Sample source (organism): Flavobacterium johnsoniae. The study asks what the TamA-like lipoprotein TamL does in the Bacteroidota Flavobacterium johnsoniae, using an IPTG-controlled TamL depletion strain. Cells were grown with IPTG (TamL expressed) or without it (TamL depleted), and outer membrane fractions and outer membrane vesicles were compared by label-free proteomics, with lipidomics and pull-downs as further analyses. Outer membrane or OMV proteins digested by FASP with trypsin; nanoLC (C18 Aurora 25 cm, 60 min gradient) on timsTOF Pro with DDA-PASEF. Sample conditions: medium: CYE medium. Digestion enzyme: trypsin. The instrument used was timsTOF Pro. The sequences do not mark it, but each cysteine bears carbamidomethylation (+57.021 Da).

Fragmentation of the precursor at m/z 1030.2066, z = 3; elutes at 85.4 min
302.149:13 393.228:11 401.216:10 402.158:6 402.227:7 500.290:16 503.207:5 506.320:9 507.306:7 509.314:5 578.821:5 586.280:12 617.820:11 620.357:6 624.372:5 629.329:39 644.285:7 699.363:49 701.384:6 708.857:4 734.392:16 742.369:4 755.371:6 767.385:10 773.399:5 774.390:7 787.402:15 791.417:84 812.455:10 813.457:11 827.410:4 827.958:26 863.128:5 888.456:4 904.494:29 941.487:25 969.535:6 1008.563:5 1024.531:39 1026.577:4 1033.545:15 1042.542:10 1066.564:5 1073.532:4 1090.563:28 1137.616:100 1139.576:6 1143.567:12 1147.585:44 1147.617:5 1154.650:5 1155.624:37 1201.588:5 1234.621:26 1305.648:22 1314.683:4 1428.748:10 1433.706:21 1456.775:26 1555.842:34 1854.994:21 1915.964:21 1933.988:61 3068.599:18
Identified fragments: y3 +FAR 393.228, y5 +NL 620.357, y6 +N 734.392, y7 +G 791.417, y8 +I 904.494, y9 +E 1033.545, y10 +G 1090.563, y11 +G 1147.585, y12 +S 1234.621, y12^2 617.820, y13 +A 1305.648, y15^2 +VE 767.385, y19 1933.988, b7 586.280, b8 +L 699.363, b9 +L 812.455, b10 +Q[Deamidated] 941.487, b11 +T 1042.542, b12 +I 1155.624, b15 +PGF 1456.775, b16 +V 1555.842, b19 +VEA 1854.994, y7-NH3 774.390, y10-NH3 1073.532, y14-H2O^2 708.857, y19-H2O 1915.964, y26-NH3^2 1314.683, b12-H2O 1137.616, prec-NH3^3 1024.531, internal PGF 302.149, internal PGFV 401.216, internal PGFVV 500.290, internal PGFVVE 629.329
Best match: APSSTAALLQ[Deamidated]TIPGFVVEASGGEIGNNLFAR
Confidence: secure
PTMs: deamidation on Q10
Explained intensity: 77%
Cleavages seen: 18 of 30
Measured neutral mass: 3087.598 Da
Stretches of unproven order: A1-A7, P13-F15, V17-E18, N27-L28, F29-R31